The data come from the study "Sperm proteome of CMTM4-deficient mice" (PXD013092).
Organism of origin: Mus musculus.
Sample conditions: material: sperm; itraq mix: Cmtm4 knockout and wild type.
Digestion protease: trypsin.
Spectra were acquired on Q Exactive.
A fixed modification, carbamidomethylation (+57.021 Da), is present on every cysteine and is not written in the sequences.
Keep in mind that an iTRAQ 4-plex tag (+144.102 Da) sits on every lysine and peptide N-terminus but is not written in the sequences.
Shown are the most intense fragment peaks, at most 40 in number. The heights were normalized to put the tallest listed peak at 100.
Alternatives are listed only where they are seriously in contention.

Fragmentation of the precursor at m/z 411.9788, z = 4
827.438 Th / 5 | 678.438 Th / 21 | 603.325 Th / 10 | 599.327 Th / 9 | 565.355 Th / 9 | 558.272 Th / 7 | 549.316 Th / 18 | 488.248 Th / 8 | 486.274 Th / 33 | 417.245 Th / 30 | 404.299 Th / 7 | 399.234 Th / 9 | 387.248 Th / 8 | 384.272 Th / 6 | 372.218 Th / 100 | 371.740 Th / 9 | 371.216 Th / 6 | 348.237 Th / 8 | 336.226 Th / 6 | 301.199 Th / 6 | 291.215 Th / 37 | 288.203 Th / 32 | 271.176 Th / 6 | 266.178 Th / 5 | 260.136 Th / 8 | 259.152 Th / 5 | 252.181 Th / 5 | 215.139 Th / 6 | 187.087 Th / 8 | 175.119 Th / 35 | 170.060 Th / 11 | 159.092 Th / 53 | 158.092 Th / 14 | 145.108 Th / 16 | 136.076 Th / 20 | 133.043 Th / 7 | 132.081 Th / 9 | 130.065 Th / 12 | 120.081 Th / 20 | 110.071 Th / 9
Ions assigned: 175.119 -> y1 +R | 288.203 -> y2 +L | 417.245 -> y3 +E | 603.325 -> y4 +W | 259.152 -> b1 +N | 266.178 -> b2^2 +K | 372.218 -> b4^2 +PD | 486.274 -> b6^2 +ID | 158.092 -> y1-NH3 | 271.176 -> y2-NH3 | 399.234 -> y3-H2O | 159.092 -> imm. W | 145.108 -> cleaved tag
Proposed peptide: NKPDIDAWELR
Reliability: 0.99
Mass error: -0.8 ppm
Explained intensity: 55%
Backbone bonds with an ion: 8 of 10
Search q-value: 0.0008
Neutral mass: 1643.886 Da
Residues the ladder does not order: P3-D4, I5-D6